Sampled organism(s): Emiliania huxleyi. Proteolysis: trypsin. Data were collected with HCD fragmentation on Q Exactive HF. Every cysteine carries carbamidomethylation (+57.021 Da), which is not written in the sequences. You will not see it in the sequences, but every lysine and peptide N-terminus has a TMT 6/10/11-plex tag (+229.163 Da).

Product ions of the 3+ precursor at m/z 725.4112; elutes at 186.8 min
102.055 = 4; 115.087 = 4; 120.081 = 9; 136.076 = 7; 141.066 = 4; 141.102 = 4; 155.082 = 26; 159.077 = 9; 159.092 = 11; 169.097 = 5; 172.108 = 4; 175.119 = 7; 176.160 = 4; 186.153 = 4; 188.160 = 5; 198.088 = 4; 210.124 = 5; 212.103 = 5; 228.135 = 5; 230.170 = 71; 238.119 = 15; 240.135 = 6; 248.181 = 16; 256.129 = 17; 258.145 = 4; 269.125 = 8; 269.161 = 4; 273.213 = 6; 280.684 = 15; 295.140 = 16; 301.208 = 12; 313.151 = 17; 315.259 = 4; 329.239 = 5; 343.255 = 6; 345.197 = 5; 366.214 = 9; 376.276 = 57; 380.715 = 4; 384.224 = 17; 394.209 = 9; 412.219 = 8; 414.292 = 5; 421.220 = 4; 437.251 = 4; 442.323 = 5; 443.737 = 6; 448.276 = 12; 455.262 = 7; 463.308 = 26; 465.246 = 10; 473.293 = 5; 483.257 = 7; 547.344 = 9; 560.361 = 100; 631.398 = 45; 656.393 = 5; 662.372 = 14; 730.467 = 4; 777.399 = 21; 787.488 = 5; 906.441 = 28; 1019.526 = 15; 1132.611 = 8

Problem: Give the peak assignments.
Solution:
y1: 376.28
y2: 463.31
y3: 560.36
y3++: 280.68
y4: 631.40
y5: 730.47
y6: 787.49
b1: 301.21
b2: 448.28
b3: 547.34
b4: 662.37
b5: 777.40
b6: 906.44
b7: 1019.53
b8: 1132.61
a1: 273.21
int(GT-H2O): 141.07
int(AP-CO): 141.10
int(PG): 155.08
int(GT): 159.08
int(AP): 169.10
int(GVA): 228.14
int(PGT-H2O): 238.12
int(TGV-H2O): 240.14
int(PGT): 256.13
int(TGV): 258.15
int(PGTG): 313.15
int(PGTGV): 412.22
int(PGTGVA): 483.26
immonium E: 102.06
immonium F: 120.08
cleaved tag: 230.17

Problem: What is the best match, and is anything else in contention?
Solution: AFVDDELLPGTGVAPSK
Probability: 0.99